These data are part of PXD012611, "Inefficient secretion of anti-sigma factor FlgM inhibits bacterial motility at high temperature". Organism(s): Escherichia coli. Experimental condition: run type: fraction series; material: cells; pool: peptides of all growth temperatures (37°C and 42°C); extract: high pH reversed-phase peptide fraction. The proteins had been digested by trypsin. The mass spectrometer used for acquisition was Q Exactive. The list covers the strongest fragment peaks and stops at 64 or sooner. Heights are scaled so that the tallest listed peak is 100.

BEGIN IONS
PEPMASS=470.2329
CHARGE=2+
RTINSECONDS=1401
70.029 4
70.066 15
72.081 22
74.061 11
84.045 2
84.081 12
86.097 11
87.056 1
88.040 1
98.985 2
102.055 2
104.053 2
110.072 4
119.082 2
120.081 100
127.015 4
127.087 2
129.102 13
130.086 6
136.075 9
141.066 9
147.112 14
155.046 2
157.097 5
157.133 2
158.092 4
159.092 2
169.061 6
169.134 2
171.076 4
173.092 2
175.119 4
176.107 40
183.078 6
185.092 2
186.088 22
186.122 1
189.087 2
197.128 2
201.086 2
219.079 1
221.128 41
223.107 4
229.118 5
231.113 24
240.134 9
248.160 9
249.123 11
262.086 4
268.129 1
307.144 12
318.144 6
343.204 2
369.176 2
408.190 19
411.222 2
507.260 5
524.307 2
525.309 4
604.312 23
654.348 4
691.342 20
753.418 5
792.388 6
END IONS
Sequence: FTSPVTC[Carbamidomethyl]K
Posterior probability: 99%
Not ruled out: none in contention
Modified residues: carbamidomethylation on C7
Calculated monoisotopic mass: 938.4532 Da
Precursor error: -2.0 ppm
Bond coverage: 7 of 7
Protein match: Uroporphyrinogen decarboxylase (hemE, Q8X6X5)
Protein positions: 99-106
Matched peaks: 120.081 is immonium F, 221.128 is a2, 231.113 is b2-H2O, 604.312 is y5, 72.081 is immonium V, 691.342 is y6, 408.190 is y3, 70.066 is immonium P, 147.112 is y1, 129.102 is y1-H2O, 307.144 is y2, 84.081 is immonium K-NH3, 74.061 is immonium T, 249.123 is b2, 130.086 is y1-NH3, 792.388 is y7, 318.144 is b3-H2O, 157.097 is int SP-CO, 507.260 is y4, 171.076 is int TS-H2O, 262.086 is int TC[Carbamidomethyl], 185.092 is int SP, 169.134 is int PV-CO, 189.087 is int TS, 197.128 is int PV